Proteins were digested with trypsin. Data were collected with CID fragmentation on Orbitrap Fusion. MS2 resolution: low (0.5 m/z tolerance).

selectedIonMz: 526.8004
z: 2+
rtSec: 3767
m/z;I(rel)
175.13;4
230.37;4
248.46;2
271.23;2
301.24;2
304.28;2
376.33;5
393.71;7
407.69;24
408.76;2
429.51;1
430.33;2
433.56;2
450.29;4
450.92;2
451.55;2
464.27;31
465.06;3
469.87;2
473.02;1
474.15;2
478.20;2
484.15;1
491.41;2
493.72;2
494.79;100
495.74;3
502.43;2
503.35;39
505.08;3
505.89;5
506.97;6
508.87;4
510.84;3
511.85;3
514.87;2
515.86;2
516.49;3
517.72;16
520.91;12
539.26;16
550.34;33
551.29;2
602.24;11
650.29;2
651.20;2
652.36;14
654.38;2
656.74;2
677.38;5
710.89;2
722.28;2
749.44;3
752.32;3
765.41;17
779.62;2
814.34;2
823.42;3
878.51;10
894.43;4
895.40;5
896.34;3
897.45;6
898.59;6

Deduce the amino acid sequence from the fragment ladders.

A precursor at m/z 526.8004 with charge 2+ means a neutral mass of 1051.586 Da.

y ions, from the C-terminus, starting at water plus a proton (19.018):
y1 175.13: +156.11 = R
y 550.34: +375.21 = a stretch of undetermined residues
y 752.32: +201.98 = tentatively A + M, or D + S, or T + T, order unknown
From the last y ion to the intact peptide (MH+): 300.27 = A with the terminal +229.16

For the b series, read from the N-terminus and start from a proton (1.007):
b 503.35: +502.34 = tentatively C(+57.02) + L/I, or S + W, after taking off the terminal +229.16, order unknown
b 602.24: +98.89 = V
b 765.41: +163.17 = Y
b 878.51: +113.10 = L/I
Delta mass, final b ion to full peptide (MH+ minus water): 156.07 = R

Result: [+229.1629]-A[gap 201.98]VYLR, incomplete where a mass is shown. L stands for leucine or isoleucine, which have the same mass.

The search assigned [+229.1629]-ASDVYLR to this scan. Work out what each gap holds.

201.98: SD, 202.059 by calculation
The whole peptide comes to 1051.586 Da, against 1051.586 measured.

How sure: 95%
Identified fragments: {"175.13": "y1", "271.23": "y2-NH3", "503.35": "b3", "517.72": "precursor-H2O++", "550.34": "y4", "551.29": "y4 isotope", "602.24": "b4", "752.32": "y6", "765.41": "b5", "878.51": "b6"}